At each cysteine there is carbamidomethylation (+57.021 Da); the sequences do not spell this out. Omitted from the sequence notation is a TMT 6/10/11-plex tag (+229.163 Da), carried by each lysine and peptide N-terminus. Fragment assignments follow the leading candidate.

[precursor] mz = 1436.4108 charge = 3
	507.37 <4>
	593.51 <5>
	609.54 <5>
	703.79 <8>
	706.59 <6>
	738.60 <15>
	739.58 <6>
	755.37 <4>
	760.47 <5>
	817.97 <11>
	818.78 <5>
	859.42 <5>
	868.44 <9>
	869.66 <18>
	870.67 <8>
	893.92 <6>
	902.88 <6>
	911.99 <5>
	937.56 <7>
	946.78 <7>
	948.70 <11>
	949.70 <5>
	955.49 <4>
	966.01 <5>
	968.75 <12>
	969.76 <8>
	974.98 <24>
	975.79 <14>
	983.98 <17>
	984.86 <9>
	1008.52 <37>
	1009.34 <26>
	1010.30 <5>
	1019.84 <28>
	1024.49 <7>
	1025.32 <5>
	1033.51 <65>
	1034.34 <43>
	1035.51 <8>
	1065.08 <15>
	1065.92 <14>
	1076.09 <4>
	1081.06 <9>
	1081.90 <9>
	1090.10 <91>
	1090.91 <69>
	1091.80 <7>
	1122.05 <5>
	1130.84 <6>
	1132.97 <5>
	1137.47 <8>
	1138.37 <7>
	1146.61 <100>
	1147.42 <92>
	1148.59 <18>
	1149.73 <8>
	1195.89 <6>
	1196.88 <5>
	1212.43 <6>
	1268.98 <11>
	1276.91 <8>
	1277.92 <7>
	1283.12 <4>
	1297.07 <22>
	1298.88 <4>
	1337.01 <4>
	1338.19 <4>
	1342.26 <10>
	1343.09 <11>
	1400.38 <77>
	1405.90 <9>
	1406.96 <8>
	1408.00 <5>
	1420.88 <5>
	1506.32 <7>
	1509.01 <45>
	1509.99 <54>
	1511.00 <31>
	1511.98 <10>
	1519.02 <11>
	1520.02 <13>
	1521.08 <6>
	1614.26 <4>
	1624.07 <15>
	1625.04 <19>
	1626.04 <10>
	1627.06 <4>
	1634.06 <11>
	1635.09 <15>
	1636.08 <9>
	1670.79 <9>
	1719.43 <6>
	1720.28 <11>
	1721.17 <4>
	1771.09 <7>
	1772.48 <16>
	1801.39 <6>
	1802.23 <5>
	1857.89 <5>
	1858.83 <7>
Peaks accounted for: 593.51 y3 | 609.54 b3 | 706.59 y4 | 738.60 b4 | 739.58 b4 13C | 817.97 b12²⁺ | 869.66 y5 | 870.67 y5 13C | 948.70 b6 | 949.70 b6 13C | 968.75 y6 | 969.76 y6 13C | 1033.51 b17²⁺ | 1081.90 y7 | 1090.10 b18²⁺ | 1130.84 b8-H2O | 1146.61 b19²⁺ | 1268.98 b21²⁺ | 1342.26 b22²⁺ | 1509.99 y11 | 1511.00 y11 13C | 1520.02 b11 | 1521.08 b11 13C | 1625.04 y12 | 1626.04 y12 13C | 1635.09 b12 | 1636.08 b12 13C | 1670.79 b28²⁺ | 1720.28 b29²⁺
Likeliest peptide: HLEEPLSLQ[Deamidated]ELDTSSGVLLPFFDPDTN[Deamidated]IVYLCGK
Reliability: 50%
Alternatives: HLEEPLSLQ[Deamidated]ELDTSSGVLLPFFDPDTNIVYLCGK with an M+1 precursor (prob. 45%)
Deamidation and a 13C precursor both add about 1 Da.

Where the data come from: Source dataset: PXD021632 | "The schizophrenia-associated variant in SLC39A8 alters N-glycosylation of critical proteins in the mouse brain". Recorded for this sample: organism: Mus musculus; material: cerebral cortex; time: adult; extract: N-glycopeptides (HILIC and multi-lectin enrichment, PNGase F deglycosylated); fraction: 12. Proteins were cut into peptides with trypsin. The fragmentation method was CID, and the measurements were made on Orbitrap Fusion Lumos. Low-resolution MS/MS; allow 0.5 m/z on fragment masses.